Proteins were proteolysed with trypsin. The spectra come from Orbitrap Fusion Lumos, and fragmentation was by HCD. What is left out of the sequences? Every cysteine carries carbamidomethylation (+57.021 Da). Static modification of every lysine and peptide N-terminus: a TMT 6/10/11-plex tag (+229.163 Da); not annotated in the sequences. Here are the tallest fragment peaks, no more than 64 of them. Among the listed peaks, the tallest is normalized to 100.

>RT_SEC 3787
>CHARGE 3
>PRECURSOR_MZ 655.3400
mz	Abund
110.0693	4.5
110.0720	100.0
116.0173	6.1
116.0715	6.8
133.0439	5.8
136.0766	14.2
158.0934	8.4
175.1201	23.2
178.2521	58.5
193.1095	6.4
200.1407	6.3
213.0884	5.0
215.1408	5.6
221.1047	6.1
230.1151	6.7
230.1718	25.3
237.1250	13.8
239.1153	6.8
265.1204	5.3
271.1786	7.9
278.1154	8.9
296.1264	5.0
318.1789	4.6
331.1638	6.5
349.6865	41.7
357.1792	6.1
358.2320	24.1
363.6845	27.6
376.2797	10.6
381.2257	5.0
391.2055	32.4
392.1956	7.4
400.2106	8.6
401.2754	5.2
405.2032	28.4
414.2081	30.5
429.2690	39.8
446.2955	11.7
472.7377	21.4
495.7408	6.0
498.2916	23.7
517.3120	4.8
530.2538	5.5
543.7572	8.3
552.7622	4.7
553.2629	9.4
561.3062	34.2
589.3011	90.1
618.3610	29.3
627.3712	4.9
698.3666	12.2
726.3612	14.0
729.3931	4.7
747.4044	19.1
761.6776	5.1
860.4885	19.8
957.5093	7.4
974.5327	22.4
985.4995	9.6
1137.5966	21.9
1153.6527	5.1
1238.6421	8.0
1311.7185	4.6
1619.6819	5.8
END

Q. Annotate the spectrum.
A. y1+ +R (175.1201), y4+ +TQI (517.3120), y5+ +T (618.3610), y6+ +E (747.4044), y7+ +L (860.4885), y8+ +N (974.5327), y9+ +Y (1137.5966), y10+ +T (1238.6421), b1+ +Q (358.2320), b2+ +A (429.2690), b3+ +C (589.3011), b4+ +H (726.3612), b4++ (363.6845), b5++ +T (414.2081), b6++ +Y (495.7408), b7++ +N (552.7622), y1-NH3+ (158.0934), y2-NH3+ (271.1786), y6-H2O+ (729.3931), y8-NH3+ (957.5093), b5-H2O++ (405.2032), b7-H2O++ (543.7572), a2+ (401.2754), a3+ (561.3062), a4+ (698.3666), HT-H2O internal (221.1047), TQ internal (230.1151), TY-CO internal (237.1250), HT internal (239.1153), TY internal (265.1204), YN internal (278.1154), TTQ internal (331.1638), NLE internal (357.1792), immonium H (110.0720), immonium C(cam) (133.0439), immonium Y (136.0766), intact tag (230.1718)

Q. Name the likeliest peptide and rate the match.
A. QACHTYNLETTQIR
Posterior probability: 99%
Alternative assignments: none close

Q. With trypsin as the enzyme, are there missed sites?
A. Zero.